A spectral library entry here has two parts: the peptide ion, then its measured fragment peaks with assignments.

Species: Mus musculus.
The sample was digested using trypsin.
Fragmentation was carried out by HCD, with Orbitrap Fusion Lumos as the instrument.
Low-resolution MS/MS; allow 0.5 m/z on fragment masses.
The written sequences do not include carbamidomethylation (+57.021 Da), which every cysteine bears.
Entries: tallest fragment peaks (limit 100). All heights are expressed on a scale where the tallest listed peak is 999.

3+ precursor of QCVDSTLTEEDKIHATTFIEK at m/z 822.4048
[101.08:107],
[129.19:661] (y1-H2O),
[130.19:188],
[146.14:205],
[147.20:211] (y1),
[187.18:138],
[203.18:93],
[215.37:195],
[227.29:137],
[232.20:78],
[240.22:115],
[243.09:182],
[244.21:382],
[245.22:81],
[252.47:93],
[258.36:405],
[261.27:157] (a2),
[271.22:196] (b2-H2O),
[272.22:999] (b2-NH3),
[273.36:175],
[276.34:357] (y2),
[280.31:191],
[284.26:100],
[286.49:148],
[289.28:654] (b2),
[297.28:174],
[343.33:227],
[370.18:126] (b3-H2O or y6 2+),
[371.20:515] (b3-NH3 or y3-H2O),
[388.29:178] (b3),
[389.45:315] (y3),
[399.30:77],
[403.06:135],
[444.66:100],
[473.72:140],
[474.36:143],
[485.11:197],
[486.18:570],
[487.11:106],
[499.88:91],
[503.39:132] (b4),
[521.75:86],
[530.10:85],
[536.39:117] (y4),
[540.22:84],
[555.16:105],
[556.25:89],
[558.38:87],
[573.47:208],
[594.38:276] (y10 2+),
[595.24:127],
[596.90:78],
[602.37:92],
[611.28:96],
[627.24:85],
[635.45:91],
[637.28:198] (y5),
[638.21:309],
[652.15:222] (y11 2+),
[655.16:330] (y17 3+),
[656.29:200],
[670.98:125],
[672.09:105],
[673.11:117],
[674.24:77],
[675.66:80],
[685.16:127],
[687.78:119],
[693.78:258],
[694.66:81],
[707.37:96],
[716.48:372] (y12 2+),
[720.65:100],
[726.58:211],
[738.31:281],
[739.05:104],
[750.97:163],
[751.81:238],
[768.92:167],
[770.09:141],
[770.91:115],
[780.75:160],
[781.70:93],
[805.39:86],
[809.48:230] (y7),
[810.18:88],
[816.74:875] (precursor-H2O 3+),
[817.67:157],
[831.90:77] (y14 2+),
[946.70:77] (y8),
[981.79:81],
[982.40:103] (y17 2+),
[983.30:78],
[1039.94:670] (y18 2+),
[1089.64:684],
[1126.55:119],
[1127.52:108],
[1169.49:127] (y20 2+),
[1170.30:93],
[1261.12:89]
Assignment confidence: confident, 99%

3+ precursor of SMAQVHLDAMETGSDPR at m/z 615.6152
[110.31:118],
[129.31:207],
[131.23:101],
[136.18:99],
[143.31:221],
[147.17:86],
[159.07:186],
[173.31:118],
[175.31:152],
[186.22:138],
[191.28:199],
[197.19:99],
[199.41:147],
[201.29:178],
[219.27:147],
[226.35:128],
[228.14:96],
[237.46:90],
[246.34:274],
[253.32:89],
[255.00:103],
[272.30:999] (y2),
[273.23:99],
[274.22:162],
[275.33:93],
[283.34:137],
[311.24:84],
[312.22:141],
[317.03:80],
[326.33:78],
[358.06:135],
[370.32:77] (y3-NH3),
[375.27:79],
[387.45:77] (y3),
[397.31:84],
[403.25:127],
[404.33:97],
[410.60:175],
[411.45:86],
[422.10:84],
[460.03:161],
[473.09:111],
[477.51:118] (b9 2+),
[484.05:130],
[485.67:78],
[494.93:85],
[499.40:103],
[501.56:282],
[502.78:123],
[505.07:97],
[514.61:92],
[516.36:133],
[517.18:121],
[531.25:198] (y5),
[532.40:88] (y5 isotope),
[534.38:112],
[541.49:87],
[545.50:300],
[551.09:115],
[557.35:128],
[558.62:187],
[563.17:170],
[564.22:116],
[569.34:106],
[572.37:79],
[575.46:80],
[580.54:335],
[582.86:85],
[585.48:288],
[586.46:256],
[587.53:118],
[589.28:193],
[594.05:106],
[595.58:126],
[598.08:179],
[598.88:86],
[606.51:380],
[607.45:333],
[609.90:284],
[610.95:81],
[619.27:79],
[632.32:234] (y6),
[633.29:135],
[645.19:91],
[647.19:79],
[657.88:80] (b12 2+),
[663.48:77],
[664.81:98] (y12 2+),
[682.23:81],
[683.37:82],
[697.40:148],
[706.86:129],
[714.32:122] (y13 2+),
[715.42:171],
[729.76:92],
[732.74:114],
[735.71:87],
[744.61:88],
[761.37:101] (y7),
[787.25:101]
Assignment confidence: confident, 99%